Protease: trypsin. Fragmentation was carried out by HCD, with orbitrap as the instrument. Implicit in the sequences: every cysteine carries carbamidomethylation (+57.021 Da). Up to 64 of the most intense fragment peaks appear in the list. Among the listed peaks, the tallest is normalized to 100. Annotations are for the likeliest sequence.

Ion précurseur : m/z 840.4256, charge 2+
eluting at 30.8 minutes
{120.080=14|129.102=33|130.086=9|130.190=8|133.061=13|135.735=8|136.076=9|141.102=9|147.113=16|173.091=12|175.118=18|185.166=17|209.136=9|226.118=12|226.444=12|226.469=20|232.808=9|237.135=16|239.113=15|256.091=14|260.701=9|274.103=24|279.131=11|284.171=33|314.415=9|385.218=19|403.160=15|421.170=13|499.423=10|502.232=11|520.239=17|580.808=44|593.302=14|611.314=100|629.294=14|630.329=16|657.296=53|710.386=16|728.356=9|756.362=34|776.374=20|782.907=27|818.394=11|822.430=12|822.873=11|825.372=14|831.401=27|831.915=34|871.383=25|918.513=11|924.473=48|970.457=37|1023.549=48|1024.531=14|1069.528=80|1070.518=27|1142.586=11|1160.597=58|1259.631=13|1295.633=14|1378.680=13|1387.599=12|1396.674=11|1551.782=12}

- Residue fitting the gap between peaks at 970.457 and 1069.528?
  Gap 99.071: valine (V), residue mass 99.068.

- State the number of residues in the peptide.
  15 amino acid residues.

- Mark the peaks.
  147.11 y1 +K
284.17 y2 +H
385.22 y3 +T
611.31 y5 +PE
710.39 y6 +V
924.47 y8 +DV
1023.55 y9 +V
1160.60 y10 +H
580.81 y10²⁺
630.33 y11²⁺ +V
782.91 y14²⁺ +GTF
274.10 b3 +DGT
421.17 b4 +F
520.24 b5 +V
657.30 b6 +H
756.36 b7 +V
871.38 b8 +D
970.46 b9 +V
1069.53 b10 +V
1295.63 b12 +PE
1396.67 b13 +T
129.10 y1-H2O
130.09 y1-NH3
593.30 y5-H2O
1142.59 y10-H2O
256.09 b3-H2O
403.16 b4-H2O
502.23 b5-H2O
1378.68 b13-H2O
831.40 precursor-H2O²⁺
831.92 precursor-NH3²⁺
237.14 int VH
239.11 int TH
120.08 Imm-F

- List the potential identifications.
  DGTFVHVDVVPETHK
Estimated confidence: 99%
Other contenders: none found

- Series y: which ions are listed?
  y1, y2, y3, y5, y6, y8, y9, y10, y11 and y14.